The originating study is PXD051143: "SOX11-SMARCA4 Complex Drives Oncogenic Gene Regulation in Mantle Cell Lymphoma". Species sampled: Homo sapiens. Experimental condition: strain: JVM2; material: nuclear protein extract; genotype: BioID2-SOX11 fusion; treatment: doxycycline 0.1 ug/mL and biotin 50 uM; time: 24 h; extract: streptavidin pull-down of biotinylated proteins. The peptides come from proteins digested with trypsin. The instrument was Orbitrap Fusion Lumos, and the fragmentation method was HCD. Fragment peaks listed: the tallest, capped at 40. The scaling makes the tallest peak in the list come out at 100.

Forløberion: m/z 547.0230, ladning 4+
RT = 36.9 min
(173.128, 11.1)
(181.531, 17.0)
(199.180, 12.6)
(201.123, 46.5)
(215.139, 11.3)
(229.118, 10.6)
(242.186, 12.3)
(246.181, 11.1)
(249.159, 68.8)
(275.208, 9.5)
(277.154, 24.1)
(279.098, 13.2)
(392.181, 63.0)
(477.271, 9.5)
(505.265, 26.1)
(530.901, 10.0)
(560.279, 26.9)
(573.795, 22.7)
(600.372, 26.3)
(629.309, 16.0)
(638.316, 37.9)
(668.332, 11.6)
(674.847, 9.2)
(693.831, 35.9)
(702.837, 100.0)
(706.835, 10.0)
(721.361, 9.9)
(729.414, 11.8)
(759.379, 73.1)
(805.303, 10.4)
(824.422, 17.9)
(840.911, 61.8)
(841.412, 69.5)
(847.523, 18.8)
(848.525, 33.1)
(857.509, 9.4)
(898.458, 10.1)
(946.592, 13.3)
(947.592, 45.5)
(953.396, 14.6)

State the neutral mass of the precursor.
Subtract 1.00728 from the m/z and multiply the result by 4: 2184.063 Da.

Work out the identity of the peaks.
275.208	y2 +KK
600.372	y5 +PEV
729.414	y6 +E
857.509	y7 +K
573.795	y9^2 +C[Carbamidomethyl]E
638.316	y10^2 +E
702.837	y11^2 +E
759.379	y12^2 +I
840.911	y13^2 +Y
277.154	b2 +LY
392.181	b3 +D
505.265	b4 +L
668.332	b5 +Y
629.309	y10-H2O^2
693.831	y11-H2O^2
249.159	a2
477.271	a4
201.123	internal DL-CO
229.118	internal DL
279.098	internal YD
841.412	y13^2+i

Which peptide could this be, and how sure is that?
LYDLYIEEC[Carbamidomethyl]EKEPEVKK (confidence 0.99)